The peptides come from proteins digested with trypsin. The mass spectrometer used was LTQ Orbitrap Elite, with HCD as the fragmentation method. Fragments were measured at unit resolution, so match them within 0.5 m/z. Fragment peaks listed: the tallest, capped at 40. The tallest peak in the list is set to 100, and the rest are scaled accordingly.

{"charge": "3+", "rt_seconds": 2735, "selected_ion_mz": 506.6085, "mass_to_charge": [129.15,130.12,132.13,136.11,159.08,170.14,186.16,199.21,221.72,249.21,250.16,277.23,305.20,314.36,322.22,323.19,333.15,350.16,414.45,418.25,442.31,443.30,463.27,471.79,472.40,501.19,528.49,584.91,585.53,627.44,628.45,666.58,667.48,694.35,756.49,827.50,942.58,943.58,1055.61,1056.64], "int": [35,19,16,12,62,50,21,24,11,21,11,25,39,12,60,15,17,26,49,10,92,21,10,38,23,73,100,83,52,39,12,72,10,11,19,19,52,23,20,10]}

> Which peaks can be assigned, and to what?
442.31 → y4
221.72 → y4(2+)
627.44 → y6 +GK
314.36 → y6(2+)
756.49 → y7 +E
827.50 → y8 +A
414.45 → y8(2+)
942.58 → y9 +D
471.79 → y9(2+)
1055.61 → y10 +I
528.49 → y10(2+)
584.91 → y11(2+) +I
666.58 → y12(2+) +Y
350.16 → b2 +WY
463.27 → b3 +I
322.22 → a2
136.11 → immonium Y
159.08 → immonium W
443.30 → y4+i
628.45 → y6+i
943.58 → y9+i
1056.64 → y10+i

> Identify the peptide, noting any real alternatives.
WYIIDAEGKPLGR
Confidence: 99%

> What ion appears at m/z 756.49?
m/z 756.49 is assigned as y7, that is, the last 7 residues (EGKPLGR), charge 1+.

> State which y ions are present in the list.
y4, y6, y7, y8, y9, y10, y11 and y12.